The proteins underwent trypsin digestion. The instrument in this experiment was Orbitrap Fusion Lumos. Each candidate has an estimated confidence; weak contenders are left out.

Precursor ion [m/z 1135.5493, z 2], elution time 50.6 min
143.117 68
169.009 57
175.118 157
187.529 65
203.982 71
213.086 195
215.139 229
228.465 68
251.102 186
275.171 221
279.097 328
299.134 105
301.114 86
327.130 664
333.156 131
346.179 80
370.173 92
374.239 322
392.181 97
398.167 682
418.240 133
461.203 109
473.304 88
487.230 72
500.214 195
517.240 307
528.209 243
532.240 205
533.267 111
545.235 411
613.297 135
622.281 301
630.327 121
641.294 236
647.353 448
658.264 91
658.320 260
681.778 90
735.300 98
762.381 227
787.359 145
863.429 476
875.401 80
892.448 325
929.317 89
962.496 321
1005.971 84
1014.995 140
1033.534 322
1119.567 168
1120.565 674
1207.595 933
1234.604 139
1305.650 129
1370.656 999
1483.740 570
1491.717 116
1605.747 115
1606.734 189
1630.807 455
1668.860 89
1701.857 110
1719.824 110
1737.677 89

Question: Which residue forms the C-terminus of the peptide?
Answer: That is lysine (K).

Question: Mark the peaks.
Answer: 275.171 y3, 374.239 y4, 473.304 y5, 647.353 y6, 762.381 y7, 863.429 y8, 962.496 y9, 1033.534 y10, 1120.565 y11, 1207.595 y12, 1370.656 y13, 1483.740 y14, 1630.807 y15, 1701.857 y16, 787.359 b7, 630.327 y6-17, 1005.971 y19-17^2, 622.281 b6-18, 1605.747 b15-18, 1606.734 b15-17, 215.139 a2, 213.086 internal-PD, 251.102 internal-YS, 301.114 internal-DNA, 327.130 internal-PDN, 333.156 internal-NAF, 398.167 internal-PDNA, 545.235 internal-PDNAF, 658.320 internal-PDNAFL

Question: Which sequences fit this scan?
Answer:
1) EIPDNAFLYSSAVTDC[Propionamide]VVGAK [0.90]

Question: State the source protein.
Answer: 4-alpha-glucanotransferase (CTM58_09695, A0A2M8TWR0), residues 101 to 121; it is shared, with other genes numbering 13.